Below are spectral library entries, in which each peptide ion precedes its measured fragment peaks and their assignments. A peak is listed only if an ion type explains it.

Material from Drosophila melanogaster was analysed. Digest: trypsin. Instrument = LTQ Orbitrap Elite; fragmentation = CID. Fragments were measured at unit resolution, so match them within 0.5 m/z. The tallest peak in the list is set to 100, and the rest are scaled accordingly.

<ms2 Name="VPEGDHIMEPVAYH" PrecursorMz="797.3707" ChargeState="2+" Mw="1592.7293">
<msms>
<peak mass_to_charge="301.3" y="25" ion="y(2)-H2O"/>
<peak mass_to_charge="319.4" y="27" ion="y(2)"/>
<peak mass_to_charge="390.2" y="27" ion="y(3)"/>
<peak mass_to_charge="480.4" y="75" ion="y(8)^2 or b(5)-H2O"/>
<peak mass_to_charge="586.5" y="46" ion="y(5)"/>
<peak mass_to_charge="607.5" y="26" ion="a(6)"/>
<peak mass_to_charge="635.4" y="27" ion="b(6)"/>
<peak mass_to_charge="699.4" y="67" ion="y(12)^2"/>
<peak mass_to_charge="748.5" y="74" ion="b(7)"/>
<peak mass_to_charge="846.4" y="55" ion="y(7)"/>
<peak mass_to_charge="847.4" y="26" ion="y(7)+i"/>
<peak mass_to_charge="879.7" y="72" ion="b(8)"/>
<peak mass_to_charge="880.6" y="46" ion="b(8)+i"/>
<peak mass_to_charge="1008.7" y="100" ion="b(9)"/>
<peak mass_to_charge="1009.6" y="33" ion="b(9)+i"/>
<peak mass_to_charge="1204.7" y="35" ion="b(11)"/>
<peak mass_to_charge="1275.7" y="58" ion="b(12)"/>
<peak mass_to_charge="1276.8" y="48" ion="b(12)+i"/>
<peak mass_to_charge="1438.7" y="68" ion="b(13)"/>
<peak mass_to_charge="1439.6" y="51" ion="b(13)+i"/>
</msms>
</ms2>
Estimated confidence: 0.99

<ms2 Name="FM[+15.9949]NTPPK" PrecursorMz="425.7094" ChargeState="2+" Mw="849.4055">
<msms>
<peak mass_to_charge="147.1" y="6" ion="y(1)"/>
<peak mass_to_charge="226.3" y="4" ion="y(2)-H2O"/>
<peak mass_to_charge="244.3" y="22" ion="y(2)"/>
<peak mass_to_charge="295.2" y="42" ion="b(2)"/>
<peak mass_to_charge="323.3" y="6" ion="y(3)-H2O"/>
<peak mass_to_charge="341.3" y="100" ion="y(3)"/>
<peak mass_to_charge="381.3" y="6" ion="a(3)"/>
<peak mass_to_charge="442.3" y="8" ion="y(4)"/>
<peak mass_to_charge="492.3" y="18" ion="b(4)-H2O"/>
<peak mass_to_charge="510.2" y="35" ion="b(4)"/>
<peak mass_to_charge="538.3" y="26" ion="y(5)-H2O"/>
<peak mass_to_charge="556.3" y="95" ion="y(5)"/>
<peak mass_to_charge="557.4" y="13" ion="y(5)+i"/>
<peak mass_to_charge="703.5" y="28" ion="y(6)"/>
<peak mass_to_charge="704.5" y="4" ion="y(6)+i"/>
</msms>
</ms2>
Estimated confidence: 0.99

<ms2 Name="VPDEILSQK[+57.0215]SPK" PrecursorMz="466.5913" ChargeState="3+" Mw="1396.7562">
<msms>
<peak mass_to_charge="366.4" y="3" ion="y(6)^2"/>
<peak mass_to_charge="427.8" y="10" ion="y(11)-H2O^3"/>
<peak mass_to_charge="433.8" y="100" ion="y(11)^3"/>
<peak mass_to_charge="479.6" y="2" ion="y(8)^2"/>
<peak mass_to_charge="516.5" y="2" ion="y(4)"/>
<peak mass_to_charge="544.0" y="7" ion="y(9)^2"/>
<peak mass_to_charge="601.5" y="25" ion="y(10)^2"/>
<peak mass_to_charge="644.5" y="2" ion="y(5)"/>
<peak mass_to_charge="650.1" y="85" ion="y(11)^2"/>
<peak mass_to_charge="731.6" y="4" ion="y(6)"/>
<peak mass_to_charge="732.7" y="1" ion="y(6)+i"/>
</msms>
</ms2>
Estimated confidence: 0.90

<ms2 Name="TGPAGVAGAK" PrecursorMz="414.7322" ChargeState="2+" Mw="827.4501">
<msms>
<peak mass_to_charge="159.2" y="3" ion="b(2)"/>
<peak mass_to_charge="238.2" y="11" ion="b(3)-H2O"/>
<peak mass_to_charge="256.4" y="3" ion="b(3)"/>
<peak mass_to_charge="275.3" y="2" ion="y(3)"/>
<peak mass_to_charge="327.2" y="11" ion="b(4)"/>
<peak mass_to_charge="335.8" y="100" ion="y(8)^2"/>
<peak mass_to_charge="346.3" y="3" ion="y(4)"/>
<peak mass_to_charge="384.3" y="3" ion="b(5)"/>
<peak mass_to_charge="445.5" y="3" ion="y(5)"/>
<peak mass_to_charge="455.4" y="3" ion="a(6)"/>
<peak mass_to_charge="502.5" y="12" ion="y(6)"/>
<peak mass_to_charge="573.5" y="4" ion="y(7)"/>
<peak mass_to_charge="670.5" y="9" ion="y(8)"/>
<peak mass_to_charge="727.6" y="3" ion="y(9)"/>
</msms>
</ms2>
Estimated confidence: 0.99